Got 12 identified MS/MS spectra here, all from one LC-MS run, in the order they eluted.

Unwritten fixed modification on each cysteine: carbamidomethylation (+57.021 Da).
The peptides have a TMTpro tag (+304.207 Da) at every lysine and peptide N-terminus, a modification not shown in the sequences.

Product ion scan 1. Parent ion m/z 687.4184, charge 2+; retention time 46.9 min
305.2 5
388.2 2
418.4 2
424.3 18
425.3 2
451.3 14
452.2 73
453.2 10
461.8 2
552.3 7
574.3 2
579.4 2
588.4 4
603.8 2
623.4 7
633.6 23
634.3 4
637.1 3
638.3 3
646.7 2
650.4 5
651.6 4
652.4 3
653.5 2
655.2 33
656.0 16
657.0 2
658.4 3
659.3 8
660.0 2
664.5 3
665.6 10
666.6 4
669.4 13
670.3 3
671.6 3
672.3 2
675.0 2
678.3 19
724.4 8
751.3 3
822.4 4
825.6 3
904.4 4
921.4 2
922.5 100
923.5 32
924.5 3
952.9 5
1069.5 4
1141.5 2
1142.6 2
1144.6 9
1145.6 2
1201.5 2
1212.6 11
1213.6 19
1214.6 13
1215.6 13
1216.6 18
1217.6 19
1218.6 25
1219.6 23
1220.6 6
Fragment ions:
424.3,a(1)
451.3,y(1)
452.2,b(1)
453.2,b(1) 13C
461.8,y(6)++
552.3,y(2)
623.4,y(3)
650.4,b(3)
678.3,prec-H2O++
724.4,y(4)
751.3,b(4)
822.4,b(5)
825.6,y(5)
904.4,y(6)-H2O
922.5,y(6)
Likeliest peptide: FPTTATK - 0.99

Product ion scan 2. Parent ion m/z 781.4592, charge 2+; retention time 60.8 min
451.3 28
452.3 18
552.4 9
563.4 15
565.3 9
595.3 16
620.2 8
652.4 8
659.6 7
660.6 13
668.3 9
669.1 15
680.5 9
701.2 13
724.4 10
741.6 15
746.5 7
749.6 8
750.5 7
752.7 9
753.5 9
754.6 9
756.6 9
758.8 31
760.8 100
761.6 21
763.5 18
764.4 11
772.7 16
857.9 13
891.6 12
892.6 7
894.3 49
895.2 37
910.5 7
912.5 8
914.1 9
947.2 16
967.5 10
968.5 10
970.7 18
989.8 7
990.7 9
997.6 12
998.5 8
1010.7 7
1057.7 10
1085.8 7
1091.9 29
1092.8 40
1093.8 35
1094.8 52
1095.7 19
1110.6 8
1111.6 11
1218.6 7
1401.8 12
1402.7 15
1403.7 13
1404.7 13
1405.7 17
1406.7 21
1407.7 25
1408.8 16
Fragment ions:
451.3,y(1)
565.3,b(2)
595.3,y(3)
652.4,b(3)
724.4,y(4)
772.7,prec-H2O++
910.5,y(6)
967.5,b(6)
997.6,y(7)
998.5,y(7) 13C
1110.6,y(8)
1111.6,b(8)
Likeliest peptide: FLSSVEGSK - 0.99

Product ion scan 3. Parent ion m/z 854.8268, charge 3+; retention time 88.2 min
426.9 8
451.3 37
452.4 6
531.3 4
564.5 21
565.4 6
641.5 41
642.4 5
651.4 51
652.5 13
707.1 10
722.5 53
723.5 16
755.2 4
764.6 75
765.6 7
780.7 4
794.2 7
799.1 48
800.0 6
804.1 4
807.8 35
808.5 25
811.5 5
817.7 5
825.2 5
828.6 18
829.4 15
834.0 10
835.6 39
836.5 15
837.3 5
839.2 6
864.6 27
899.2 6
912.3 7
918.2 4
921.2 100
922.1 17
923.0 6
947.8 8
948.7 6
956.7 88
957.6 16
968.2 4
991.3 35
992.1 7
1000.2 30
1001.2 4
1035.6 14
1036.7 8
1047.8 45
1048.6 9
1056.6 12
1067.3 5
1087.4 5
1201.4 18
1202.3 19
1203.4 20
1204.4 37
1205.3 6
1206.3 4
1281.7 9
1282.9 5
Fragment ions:
426.9,b(2)++
451.3,y(1)
452.4,y(1) 13C
564.5,y(2)
565.4,y(2) 13C
641.5,y(9)++ or b(6)++
651.4,y(3)
652.5,y(3) 13C
707.1,b(7)++
722.5,y(4)
723.5,y(4) 13C
764.6,b(8)++
799.1,b(9)-H2O++ or y(12)++
807.8,b(9)++
835.6,y(5)
836.5,y(5) 13C
864.6,b(10)++
921.2,b(11)++
956.7,b(12)++
1000.2,b(13)++
1035.6,y(7)
1036.7,y(7) 13C
1047.8,b(14)-H2O++
1056.6,b(14)++
1281.7,y(9) or b(6)
Likeliest peptide: KDLNSDMDSILASLK - 0.99

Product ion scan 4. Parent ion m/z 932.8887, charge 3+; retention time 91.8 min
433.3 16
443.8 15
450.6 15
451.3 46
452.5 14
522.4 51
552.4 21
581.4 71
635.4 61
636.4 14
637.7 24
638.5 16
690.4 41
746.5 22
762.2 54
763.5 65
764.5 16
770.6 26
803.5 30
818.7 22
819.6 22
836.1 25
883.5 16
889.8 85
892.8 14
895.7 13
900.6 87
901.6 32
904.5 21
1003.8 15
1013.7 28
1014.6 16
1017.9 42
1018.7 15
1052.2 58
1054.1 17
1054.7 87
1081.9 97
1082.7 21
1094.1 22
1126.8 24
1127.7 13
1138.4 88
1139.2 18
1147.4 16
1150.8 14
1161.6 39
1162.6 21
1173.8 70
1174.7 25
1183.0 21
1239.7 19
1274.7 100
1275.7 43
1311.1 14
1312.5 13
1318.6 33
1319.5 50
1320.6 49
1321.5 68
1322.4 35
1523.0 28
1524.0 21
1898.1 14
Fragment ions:
433.3,b(1)
451.3,y(1)
452.5,y(1) 13C
522.4,y(2)
635.4,y(3)
636.4,y(3) 13C
690.4,b(4)
746.5,y(4)-NH3
762.2,y(11)++
763.5,y(4)
764.5,y(4) 13C
770.6,b(12)-H2O++
803.5,b(5)
818.7,y(12)++
836.1,b(13)++
892.8,b(14)++
900.6,y(5)
901.6,y(5) 13C
904.5,b(6)
1013.7,y(6)
1014.6,y(6) 13C
1017.9,b(16)++
1054.1,y(16)++
1081.9,b(17)++
1126.8,y(7)
1127.7,y(7) 13C
1138.4,b(18)++
1147.4,y(18)++
1161.6,b(8)
1162.6,b(8) 13C
1173.8,b(19)++
1183.0,y(19)++
1239.7,y(8)
1274.7,b(9)
1275.7,b(9) 13C
1523.0,y(11)
1524.0,y(11) 13C
Likeliest peptide: QAADLTQELPSVLLLHQLAK - 0.99

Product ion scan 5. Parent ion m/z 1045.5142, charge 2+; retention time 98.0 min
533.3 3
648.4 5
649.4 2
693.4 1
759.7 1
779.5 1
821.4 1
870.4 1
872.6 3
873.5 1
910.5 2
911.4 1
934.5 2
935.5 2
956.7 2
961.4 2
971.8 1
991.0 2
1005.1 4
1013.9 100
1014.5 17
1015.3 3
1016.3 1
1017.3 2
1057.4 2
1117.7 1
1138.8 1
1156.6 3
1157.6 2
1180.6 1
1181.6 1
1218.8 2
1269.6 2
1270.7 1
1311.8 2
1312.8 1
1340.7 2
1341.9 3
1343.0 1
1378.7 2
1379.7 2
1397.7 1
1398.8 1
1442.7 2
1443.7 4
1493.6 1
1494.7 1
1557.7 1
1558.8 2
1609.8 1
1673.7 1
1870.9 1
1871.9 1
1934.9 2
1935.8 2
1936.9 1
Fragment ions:
533.3,b(2)
648.4,b(3)
649.4,b(3) 13C
821.4,y(6)
910.5,b(5)
911.4,b(5) 13C
1156.6,b(7)
1157.6,b(7) 13C
1397.7,b(9)
1398.8,b(9) 13C
1442.7,y(11)
Likeliest peptide: IDDMMFVLQGQWM(ox)R - 0.90

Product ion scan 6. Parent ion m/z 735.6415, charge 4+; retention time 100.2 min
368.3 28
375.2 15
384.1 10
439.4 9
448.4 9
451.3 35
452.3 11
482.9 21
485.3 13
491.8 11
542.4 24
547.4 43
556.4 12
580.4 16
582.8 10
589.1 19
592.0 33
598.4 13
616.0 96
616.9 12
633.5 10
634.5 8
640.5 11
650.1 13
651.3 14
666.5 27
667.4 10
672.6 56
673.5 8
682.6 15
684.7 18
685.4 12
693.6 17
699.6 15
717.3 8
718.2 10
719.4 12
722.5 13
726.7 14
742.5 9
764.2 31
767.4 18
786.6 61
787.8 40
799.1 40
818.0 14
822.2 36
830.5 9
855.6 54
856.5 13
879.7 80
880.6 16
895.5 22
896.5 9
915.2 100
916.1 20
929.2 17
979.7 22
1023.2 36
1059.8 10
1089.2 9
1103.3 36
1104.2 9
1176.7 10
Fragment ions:
368.3,y(3)++
451.3,y(1)
485.3,y(5)++
542.4,y(6)++ or y(11)-H2O+++
592.0,b(8)++
598.4,y(2)
616.0,y(7)++
666.5,b(3)
667.4,b(3) 13C
672.6,y(8)++
742.5,b(11)++
767.4,b(4)
786.6,y(10)++
799.1,b(12)++
822.2,y(11)++
855.6,b(13)++
879.7,y(12)++
895.5,b(5)
896.5,b(5) 13C
915.2,y(13)++
929.2,b(14)++
979.7,y(14)++
1023.2,y(15)++
1059.8,b(16)++
1103.3,b(17)++
Likeliest peptide: FTLTQSEADADILFNFSHFK - 0.99

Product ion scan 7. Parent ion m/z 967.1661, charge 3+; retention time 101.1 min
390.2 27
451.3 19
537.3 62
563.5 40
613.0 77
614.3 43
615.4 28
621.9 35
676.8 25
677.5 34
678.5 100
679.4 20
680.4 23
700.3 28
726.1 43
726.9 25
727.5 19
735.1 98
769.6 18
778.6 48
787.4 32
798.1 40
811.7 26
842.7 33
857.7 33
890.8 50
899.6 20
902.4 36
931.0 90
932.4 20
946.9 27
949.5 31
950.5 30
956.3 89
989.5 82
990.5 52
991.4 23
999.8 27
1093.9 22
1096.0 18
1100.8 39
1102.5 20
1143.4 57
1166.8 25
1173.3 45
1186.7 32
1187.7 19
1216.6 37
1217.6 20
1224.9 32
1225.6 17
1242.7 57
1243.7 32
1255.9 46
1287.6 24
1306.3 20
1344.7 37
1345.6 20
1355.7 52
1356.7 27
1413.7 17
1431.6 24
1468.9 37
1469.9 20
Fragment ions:
390.2,y(3)
537.3,y(4)
680.4,b(3)
700.3,y(5)
769.6,b(11)-H2O++
778.6,b(11)++
787.4,y(6)
798.1,b(12)-H2O++
842.7,b(13)++
899.6,b(14)++
902.4,y(7)
956.3,b(15)++
989.5,y(8)
990.5,y(8) 13C
999.8,b(16)++
1100.8,b(18)++
1102.5,y(9)
1173.3,b(19)-H2O++
1216.6,y(10)
1217.6,y(10) 13C
1225.6,b(8)-NH3
1242.7,b(8)
1243.7,b(8) 13C
1255.9,b(20)++
1287.6,y(11)
1306.3,b(21)++
1344.7,y(12)
1345.6,y(12) 13C
1355.7,b(9)
1356.7,b(9) 13C
1413.7,y(13)-H2O
1431.6,y(13)
1468.9,b(10)
1469.9,b(10) 13C
Likeliest peptide: VYLFDNSVILSGANLSDSYFTNR - 0.99

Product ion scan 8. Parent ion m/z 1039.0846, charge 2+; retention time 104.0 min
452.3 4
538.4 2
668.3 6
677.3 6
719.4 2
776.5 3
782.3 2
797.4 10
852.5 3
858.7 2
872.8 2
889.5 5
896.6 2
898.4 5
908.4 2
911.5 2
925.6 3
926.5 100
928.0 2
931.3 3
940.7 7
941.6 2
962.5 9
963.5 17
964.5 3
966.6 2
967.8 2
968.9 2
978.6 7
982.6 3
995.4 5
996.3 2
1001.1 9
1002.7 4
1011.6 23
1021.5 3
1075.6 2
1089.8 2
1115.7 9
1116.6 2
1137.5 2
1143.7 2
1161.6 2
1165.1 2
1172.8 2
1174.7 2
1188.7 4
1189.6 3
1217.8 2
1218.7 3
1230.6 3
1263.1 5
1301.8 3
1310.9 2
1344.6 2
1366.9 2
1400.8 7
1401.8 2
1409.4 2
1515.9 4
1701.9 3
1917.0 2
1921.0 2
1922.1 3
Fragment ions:
677.3,b(4)
719.4,y(6)
776.5,b(5)
889.5,y(8)
962.5,b(7)
1002.7,y(9)
1075.6,b(8)
1115.7,y(10)
1116.6,y(10) 13C
1188.7,b(9)
1189.6,b(9) 13C
1230.6,y(11)
1301.8,y(12)
1400.8,y(13)
1401.8,y(13) 13C
1515.9,y(14)
1701.9,y(16)
Likeliest peptide: ASVDVADLIGLNLVMSR - 0.90

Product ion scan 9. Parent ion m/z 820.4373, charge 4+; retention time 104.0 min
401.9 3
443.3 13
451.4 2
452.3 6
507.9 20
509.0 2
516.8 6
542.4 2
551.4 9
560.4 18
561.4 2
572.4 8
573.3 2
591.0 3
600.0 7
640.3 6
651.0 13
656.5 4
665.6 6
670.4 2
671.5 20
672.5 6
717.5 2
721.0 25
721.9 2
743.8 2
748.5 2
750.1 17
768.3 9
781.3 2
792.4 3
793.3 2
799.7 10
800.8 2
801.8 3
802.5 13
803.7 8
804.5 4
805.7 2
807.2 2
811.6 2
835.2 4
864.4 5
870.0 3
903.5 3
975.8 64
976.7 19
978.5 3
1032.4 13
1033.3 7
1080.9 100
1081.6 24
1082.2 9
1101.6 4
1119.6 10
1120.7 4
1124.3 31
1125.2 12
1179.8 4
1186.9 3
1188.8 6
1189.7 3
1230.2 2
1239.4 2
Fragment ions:
560.4,b(8)++
572.4,b(3)
573.3,b(3) 13C
651.0,y(18)+++
671.5,b(4)
672.5,b(4) 13C
721.0,y(20)+++
750.1,y(21)+++
802.5,b(5)
835.2,y(15)++
903.5,b(6)
975.8,y(18)++
1032.4,y(19)++
1080.9,y(20)++
1101.6,b(8)-H2O
1119.6,b(8)
1124.3,y(21)++
1239.4,y(23)++
Likeliest peptide: GPLVMTESPLPALPAAAATFLMEQHEPR - 0.90

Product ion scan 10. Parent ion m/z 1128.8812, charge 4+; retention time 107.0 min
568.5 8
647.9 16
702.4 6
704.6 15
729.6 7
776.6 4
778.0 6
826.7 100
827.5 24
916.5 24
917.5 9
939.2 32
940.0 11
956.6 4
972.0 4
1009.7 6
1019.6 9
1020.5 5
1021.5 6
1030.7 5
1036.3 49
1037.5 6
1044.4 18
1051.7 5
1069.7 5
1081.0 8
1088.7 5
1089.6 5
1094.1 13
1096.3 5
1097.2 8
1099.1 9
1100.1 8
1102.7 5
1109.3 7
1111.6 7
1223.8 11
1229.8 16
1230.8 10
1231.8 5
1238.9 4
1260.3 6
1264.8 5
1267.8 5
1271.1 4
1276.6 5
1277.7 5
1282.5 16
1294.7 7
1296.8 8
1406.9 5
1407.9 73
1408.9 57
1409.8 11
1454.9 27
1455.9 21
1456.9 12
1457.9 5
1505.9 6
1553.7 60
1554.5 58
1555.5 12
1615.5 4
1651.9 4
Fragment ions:
568.5,y(10)++
647.9,b(10)++
704.6,b(11)++
729.6,y(13)++
778.0,y(14)++
826.7,y(15)++
916.5,b(6)
917.5,b(6) 13C
939.2,y(17)++
1021.5,y(9)-NH3
1044.4,y(19)++
1223.8,b(9)
1277.7,b(10)-NH3
1294.7,b(10)
1407.9,b(11) or y(26)++
1553.7,y(29)++
1651.9,y(15)
Likeliest peptide: QLGGQQPPLALPPPPPLPLPLPLPQPPPPQPPADEQPEPR - 0.90

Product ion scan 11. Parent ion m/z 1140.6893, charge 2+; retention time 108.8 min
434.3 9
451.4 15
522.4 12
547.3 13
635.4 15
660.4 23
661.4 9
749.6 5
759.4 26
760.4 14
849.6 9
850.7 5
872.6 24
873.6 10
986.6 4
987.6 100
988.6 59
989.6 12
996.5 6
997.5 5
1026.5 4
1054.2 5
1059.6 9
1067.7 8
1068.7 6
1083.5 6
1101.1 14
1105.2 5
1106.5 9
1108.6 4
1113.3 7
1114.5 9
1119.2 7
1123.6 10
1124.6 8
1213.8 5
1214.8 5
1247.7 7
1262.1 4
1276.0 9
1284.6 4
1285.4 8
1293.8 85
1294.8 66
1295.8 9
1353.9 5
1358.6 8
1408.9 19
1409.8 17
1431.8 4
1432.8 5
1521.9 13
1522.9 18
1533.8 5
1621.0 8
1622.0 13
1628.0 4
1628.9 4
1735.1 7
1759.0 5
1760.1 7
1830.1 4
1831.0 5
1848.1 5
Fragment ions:
434.3,b(1)
451.4,y(1)
522.4,y(2)
547.3,b(2)
635.4,y(3)
660.4,b(3)
661.4,b(3) 13C
759.4,b(4)
760.4,b(4) 13C
849.6,y(5)
850.7,y(5) 13C
872.6,b(5)
873.6,b(5) 13C
987.6,b(6)
988.6,b(6) 13C
996.5,y(6)
1067.7,y(7)
1068.7,y(7) 13C
1213.8,b(8)
1293.8,y(9)
1294.8,y(9) 13C
1408.9,y(10)
1409.8,y(10) 13C
1431.8,b(10)
1432.8,b(10) 13C
1521.9,y(11)
1621.0,y(12)
1628.0,b(12)-H2O
1628.9,b(12)-H2O 13C
1759.0,b(13)
Likeliest peptide: ELLVLDPEAFTILAK - 0.99

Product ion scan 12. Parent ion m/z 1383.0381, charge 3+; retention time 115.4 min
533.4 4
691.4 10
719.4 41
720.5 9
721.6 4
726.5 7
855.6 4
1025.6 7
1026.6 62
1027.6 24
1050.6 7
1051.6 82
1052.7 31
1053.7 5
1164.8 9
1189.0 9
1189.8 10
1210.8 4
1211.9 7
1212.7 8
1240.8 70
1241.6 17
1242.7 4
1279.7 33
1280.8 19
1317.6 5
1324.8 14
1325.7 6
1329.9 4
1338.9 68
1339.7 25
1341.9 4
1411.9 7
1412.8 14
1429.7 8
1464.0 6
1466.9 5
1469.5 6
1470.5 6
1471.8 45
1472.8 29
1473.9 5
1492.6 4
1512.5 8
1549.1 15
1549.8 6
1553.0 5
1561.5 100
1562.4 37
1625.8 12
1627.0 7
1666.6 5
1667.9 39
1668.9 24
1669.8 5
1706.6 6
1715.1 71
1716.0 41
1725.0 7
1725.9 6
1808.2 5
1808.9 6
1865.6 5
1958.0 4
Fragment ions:
533.4,b(2)
691.4,a(3)
719.4,b(3)
720.5,b(3) 13C
726.5,y(3)
855.6,y(4)
1026.6,b(6)
1027.6,b(6) 13C
1051.6,y(6)
1052.7,y(6) 13C
1164.8,y(7)
1240.8,y(18)++
1279.7,y(8)
1280.8,y(8) 13C
1324.8,b(9)
1325.7,b(9) 13C
1338.9,y(20)++
1341.9,b(20)++
1469.5,y(22)++
1471.8,b(10)
1472.8,b(10) 13C
1549.1,b(24)++
1561.5,y(24)++
1666.6,y(26)++
1667.9,b(12)
1668.9,b(12) 13C
1715.1,y(27)++
1725.0,b(13)
1725.9,b(13) 13C
1808.2,y(28)++
Likeliest peptide: NNWPPLPSNFPVGPCFYQDFSVDIPVEFQK - 0.99

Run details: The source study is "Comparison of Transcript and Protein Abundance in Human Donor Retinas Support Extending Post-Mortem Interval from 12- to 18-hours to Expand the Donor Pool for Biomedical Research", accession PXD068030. Sample: Homo sapiens. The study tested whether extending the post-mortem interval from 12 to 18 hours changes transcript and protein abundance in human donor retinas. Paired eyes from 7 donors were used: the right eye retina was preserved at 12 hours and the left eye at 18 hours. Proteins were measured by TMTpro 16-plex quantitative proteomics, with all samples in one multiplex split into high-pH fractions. Sample details: material: retina (macular punch inferior to fovea); mixed in multiplex: post-mortem interval 12 h and 18 h, 7 donors; fraction: high pH fraction 32% acetonitrile. Digestion enzyme: trypsin. MS2 spectra: CID, acquired on Orbitrap Eclipse. Fragment masses are of low resolution, good to about 0.5 m/z.